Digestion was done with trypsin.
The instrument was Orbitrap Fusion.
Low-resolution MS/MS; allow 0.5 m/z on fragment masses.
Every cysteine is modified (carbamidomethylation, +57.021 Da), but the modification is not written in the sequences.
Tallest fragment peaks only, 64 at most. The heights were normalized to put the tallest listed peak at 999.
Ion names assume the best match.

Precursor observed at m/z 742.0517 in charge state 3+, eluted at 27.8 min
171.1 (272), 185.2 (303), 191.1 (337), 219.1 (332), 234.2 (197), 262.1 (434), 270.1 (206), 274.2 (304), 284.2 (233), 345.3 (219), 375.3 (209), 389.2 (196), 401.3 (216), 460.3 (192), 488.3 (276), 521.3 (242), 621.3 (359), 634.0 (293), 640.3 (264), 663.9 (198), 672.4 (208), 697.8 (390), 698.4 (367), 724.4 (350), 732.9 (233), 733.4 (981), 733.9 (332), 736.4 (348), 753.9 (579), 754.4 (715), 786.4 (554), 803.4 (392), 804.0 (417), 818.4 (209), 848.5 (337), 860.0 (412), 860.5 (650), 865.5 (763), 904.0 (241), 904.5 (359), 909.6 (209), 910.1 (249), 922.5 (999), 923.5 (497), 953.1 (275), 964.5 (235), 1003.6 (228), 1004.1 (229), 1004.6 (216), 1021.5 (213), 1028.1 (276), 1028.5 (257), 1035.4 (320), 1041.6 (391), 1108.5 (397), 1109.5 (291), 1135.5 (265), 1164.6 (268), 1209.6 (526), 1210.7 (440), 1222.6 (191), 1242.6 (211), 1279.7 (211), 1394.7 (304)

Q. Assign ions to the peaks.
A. 191.1 [a2] | 219.1 [b2] | 389.2 [b4-H2O or y11 3+] | 460.3 [y4] | 488.3 [b5-H2O] | 640.3 [y12 2+] | 672.4 [y6-H2O] | 736.4 [prec-H2O 3+] | 753.9 [y14 2+] | 803.4 [y15 2+] | 818.4 [y7 or b16 2+] | 860.0 [y16 2+] | 909.6 [y17 2+] | 953.1 [y18 2+] | 1164.6 [y11] | 1279.7 [y12]

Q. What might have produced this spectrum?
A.
  FATSVLVINDGSSDKTEEIAK, probability 99%

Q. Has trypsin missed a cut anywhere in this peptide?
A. missed=1; after K15.